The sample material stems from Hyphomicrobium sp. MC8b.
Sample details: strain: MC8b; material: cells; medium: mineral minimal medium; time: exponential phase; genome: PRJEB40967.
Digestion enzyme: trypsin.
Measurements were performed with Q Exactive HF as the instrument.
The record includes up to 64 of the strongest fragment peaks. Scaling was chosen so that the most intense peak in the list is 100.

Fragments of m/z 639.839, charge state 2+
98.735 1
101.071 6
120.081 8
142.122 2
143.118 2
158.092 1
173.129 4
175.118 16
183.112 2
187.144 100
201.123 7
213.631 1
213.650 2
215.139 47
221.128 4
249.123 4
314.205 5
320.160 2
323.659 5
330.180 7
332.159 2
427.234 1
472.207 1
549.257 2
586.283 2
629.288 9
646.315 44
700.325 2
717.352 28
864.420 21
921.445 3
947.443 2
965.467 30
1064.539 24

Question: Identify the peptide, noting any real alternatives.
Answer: TIVTFAPSSAER
Match confidence: 0.99

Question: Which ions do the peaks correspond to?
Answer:
| m/z | ion |
|---|---|
| 175.118 | y1 +R |
| 549.257 | y5 |
| 646.315 | y6 +P |
| 323.659 | y6(2+) |
| 717.352 | y7 +A |
| 864.420 | y8 +F |
| 965.467 | y9 +T |
| 1064.539 | y10 +V |
| 215.139 | b2 +TI |
| 314.205 | b3 +V |
| 158.092 | y1-NH3 |
| 629.288 | y6-NH3 |
| 700.325 | y7-NH3 |
| 187.144 | a2 |
| 173.129 | internal VT-CO |
| 183.112 | internal VT-H2O |
| 201.123 | internal VT |
| 221.128 | internal TF-CO |
| 249.123 | internal TF |
| 320.160 | internal TFA |
| 472.207 | internal PSSAE |
| 120.081 | Imm-F |

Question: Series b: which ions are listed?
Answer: b2 and b3.